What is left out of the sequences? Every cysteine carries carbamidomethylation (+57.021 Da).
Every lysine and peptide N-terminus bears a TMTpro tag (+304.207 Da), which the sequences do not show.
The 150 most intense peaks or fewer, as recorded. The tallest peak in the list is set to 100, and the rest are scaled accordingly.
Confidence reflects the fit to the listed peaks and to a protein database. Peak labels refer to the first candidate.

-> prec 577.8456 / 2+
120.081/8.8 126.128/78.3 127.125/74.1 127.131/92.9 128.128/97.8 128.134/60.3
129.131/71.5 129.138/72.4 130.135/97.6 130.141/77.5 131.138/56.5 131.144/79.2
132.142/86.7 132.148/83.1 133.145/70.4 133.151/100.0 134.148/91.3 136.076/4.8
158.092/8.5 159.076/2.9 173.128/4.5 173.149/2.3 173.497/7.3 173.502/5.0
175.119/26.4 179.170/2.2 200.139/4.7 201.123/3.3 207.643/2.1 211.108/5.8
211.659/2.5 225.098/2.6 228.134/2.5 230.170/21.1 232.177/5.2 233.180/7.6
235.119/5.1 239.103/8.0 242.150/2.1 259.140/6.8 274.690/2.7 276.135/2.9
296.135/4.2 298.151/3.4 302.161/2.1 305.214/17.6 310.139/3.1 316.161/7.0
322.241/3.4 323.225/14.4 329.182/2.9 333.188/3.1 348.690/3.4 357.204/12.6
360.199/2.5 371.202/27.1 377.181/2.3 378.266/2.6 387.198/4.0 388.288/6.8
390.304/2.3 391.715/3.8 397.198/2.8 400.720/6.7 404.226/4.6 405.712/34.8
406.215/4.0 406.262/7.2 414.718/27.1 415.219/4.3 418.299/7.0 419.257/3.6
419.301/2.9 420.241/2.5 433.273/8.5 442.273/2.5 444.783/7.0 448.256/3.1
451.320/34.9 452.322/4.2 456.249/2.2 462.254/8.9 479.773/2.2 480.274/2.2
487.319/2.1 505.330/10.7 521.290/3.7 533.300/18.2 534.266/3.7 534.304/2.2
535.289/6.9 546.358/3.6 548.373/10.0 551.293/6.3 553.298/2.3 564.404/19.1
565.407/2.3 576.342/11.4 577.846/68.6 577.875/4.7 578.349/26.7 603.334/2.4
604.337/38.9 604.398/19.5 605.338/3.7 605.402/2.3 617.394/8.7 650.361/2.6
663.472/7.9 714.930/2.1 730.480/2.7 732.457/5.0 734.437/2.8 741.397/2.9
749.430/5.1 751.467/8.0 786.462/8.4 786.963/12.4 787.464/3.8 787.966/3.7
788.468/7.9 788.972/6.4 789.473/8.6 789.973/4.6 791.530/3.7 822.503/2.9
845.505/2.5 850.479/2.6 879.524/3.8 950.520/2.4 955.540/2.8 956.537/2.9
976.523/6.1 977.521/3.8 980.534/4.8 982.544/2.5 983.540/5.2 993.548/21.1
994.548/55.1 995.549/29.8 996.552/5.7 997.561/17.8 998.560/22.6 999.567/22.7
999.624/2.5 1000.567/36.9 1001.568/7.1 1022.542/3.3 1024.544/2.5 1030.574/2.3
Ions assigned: 120.081 (immonium F), 126.128 (reporter ion), 127.125 (reporter ion), 127.131 (reporter ion), 128.128 (reporter ion), 128.134 (reporter ion), 129.131 (reporter ion), 129.138 (reporter ion), 130.135 (reporter ion), 130.141 (reporter ion), 131.138 (reporter ion), 131.144 (reporter ion), 132.142 (reporter ion), 132.148 (reporter ion), 133.145 (reporter ion), 133.151 (reporter ion), 134.148 (reporter ion), 158.092 (y1-NH3), 175.119 (y1), 259.140 (y2-NH3), 305.214 (cleaved tag), 316.161 (y3-NH3), 333.188 (y3), 378.266 (a1), 387.198 (y4-NH3), 404.226 (y4), 406.262 (b1), 487.319 (b2-H2O), 505.330 (b2), 534.266 (y5-NH3), 551.293 (y5), 577.846 (p²⁺), 578.349 (p²⁺ 13C), 604.398 (b3), 605.402 (b3 13C), 650.361 (y6), 749.430 (y7), 751.467 (b4), 822.503 (b5), 879.524 (b6)
Peptide call: TVVFAGTR
Posterior probability: 0.99
Modifications: only the fixed ones | Formula: C46[13C]7H88N12[15N]2O14 | Precursor error: -1.2 ppm | Matched intensity: 64% | Bonds covered: 7 of 7 | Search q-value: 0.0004 | Source protein: Plexin-A1 (Plxna1, A0A8I6AGW9) | Location: 545-552 | Organism: Rattus norvegicus

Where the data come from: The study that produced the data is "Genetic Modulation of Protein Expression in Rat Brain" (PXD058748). Taxonomy: Rattus norvegicus. Proteins were subjected to digestion with trypsin. Which instrument and fragmentation? Orbitrap Fusion and HCD.